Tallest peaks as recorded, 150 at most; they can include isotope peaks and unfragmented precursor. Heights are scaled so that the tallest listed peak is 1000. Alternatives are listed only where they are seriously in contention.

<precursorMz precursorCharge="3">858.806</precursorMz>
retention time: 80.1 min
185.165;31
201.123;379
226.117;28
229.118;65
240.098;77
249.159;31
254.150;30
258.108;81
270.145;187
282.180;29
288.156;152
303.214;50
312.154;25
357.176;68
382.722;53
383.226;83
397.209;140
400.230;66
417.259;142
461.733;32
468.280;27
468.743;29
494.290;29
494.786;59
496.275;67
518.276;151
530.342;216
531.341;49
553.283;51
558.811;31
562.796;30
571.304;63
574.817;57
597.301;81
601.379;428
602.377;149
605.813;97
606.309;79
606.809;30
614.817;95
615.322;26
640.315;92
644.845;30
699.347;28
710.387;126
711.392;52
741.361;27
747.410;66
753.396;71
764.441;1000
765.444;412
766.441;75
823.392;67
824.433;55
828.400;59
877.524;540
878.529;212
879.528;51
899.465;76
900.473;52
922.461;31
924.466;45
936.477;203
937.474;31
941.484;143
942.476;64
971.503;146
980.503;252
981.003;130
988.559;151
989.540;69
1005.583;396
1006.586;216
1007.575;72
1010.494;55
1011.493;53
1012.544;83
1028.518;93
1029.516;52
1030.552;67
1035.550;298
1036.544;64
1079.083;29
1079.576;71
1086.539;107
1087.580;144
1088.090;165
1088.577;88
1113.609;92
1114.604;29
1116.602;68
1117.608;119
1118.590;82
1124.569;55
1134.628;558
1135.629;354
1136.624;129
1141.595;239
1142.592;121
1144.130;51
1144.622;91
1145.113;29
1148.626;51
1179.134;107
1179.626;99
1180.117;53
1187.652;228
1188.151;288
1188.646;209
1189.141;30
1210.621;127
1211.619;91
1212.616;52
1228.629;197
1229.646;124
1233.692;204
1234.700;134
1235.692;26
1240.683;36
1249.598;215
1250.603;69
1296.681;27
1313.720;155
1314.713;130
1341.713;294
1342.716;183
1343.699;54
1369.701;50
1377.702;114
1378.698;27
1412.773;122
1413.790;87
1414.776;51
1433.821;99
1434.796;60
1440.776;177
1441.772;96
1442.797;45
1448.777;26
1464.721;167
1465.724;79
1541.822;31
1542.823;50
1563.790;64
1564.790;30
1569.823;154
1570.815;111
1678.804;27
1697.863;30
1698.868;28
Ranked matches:
  SLSLNNNRIESLVEQLYAINKR, firm
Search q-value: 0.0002; Observed mass: 2573.396 Da; Residues the ladder does not order: S1-L2, N5-R8, K21-R22
Assignments: y6 764.441 | y9 1134.628 | y7 877.524 | y5 601.379 | y6 isotope 765.444 | y8 1005.583 | b2 201.123 | y9 isotope 1135.629 | b12 1341.713 | y20 2+ isotope 1188.151 | b10 1141.595 | y20 2+ 1187.652 | y4 530.342 | y8 isotope 1006.586 | y7 isotope 878.529 | y20 2+ 2nd isotope 1188.646 | y10 1233.692 | b11 1228.629 | b3-H2O 270.145 | b12 isotope 1342.716 | b13 1440.776 | y18 2+ isotope 1088.090 | a12 1313.720 | b14 1569.823 | b3 288.156 | y8-NH3 988.559 | y5 isotope 602.377 | y18 2+ 1087.580 | y3 417.259 | y10 isotope 1234.700 | a12 isotope 1314.713 | y9 2nd isotope 1136.624 | b11-H2O 1210.621 | b10 isotope 1142.592 | y9-NH3 1117.608 | b14 isotope 1570.815 | y20-NH3 2+ 1179.134 | y20-NH3 2+ isotope 1179.626 | y12 1433.821 | b11-H2O 2+ 605.813 | b13 isotope 1441.772 | b11 2+ 614.817 | b11-H2O isotope 1211.619 | b4-H2O 383.226 | b9 1012.544 | internal EQ 258.108 | b11-H2O 2+ isotope 606.309 | internal EQ-H2O 240.098 | b8 899.465 | y6 2nd isotope 766.441 | b19 2+ 1079.576 | internal VEQ 357.176 | y3-NH3 400.230 | y6-NH3 747.410 | internal VE 229.118 | b10 2+ 571.304 | y8-NH3 2+ 494.786 | b10-NH3 1124.569 | y6 2+ 382.722 | b11-H2O 2nd isotope 1212.616 | b8 isotope 900.473 | y7 2nd isotope 879.528 | y19 2+ 1144.130 | a14 isotope 1542.823 | y2 303.214 | y4 isotope 531.341 | y9-H2O 2+ 558.811 | a14 1541.822 | y20 2+ 3rd isotope 1189.141 | b11-H2O 2+ 2nd isotope 606.809 | y18-NH3 2+ 1079.083 | b11 2+ isotope 615.322

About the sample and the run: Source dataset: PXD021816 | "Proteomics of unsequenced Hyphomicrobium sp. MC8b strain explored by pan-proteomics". Organism of origin: Hyphomicrobium sp. MC8b. The protein sample was treated with trypsin for digestion. Acquisition instrument: Q Exactive HF.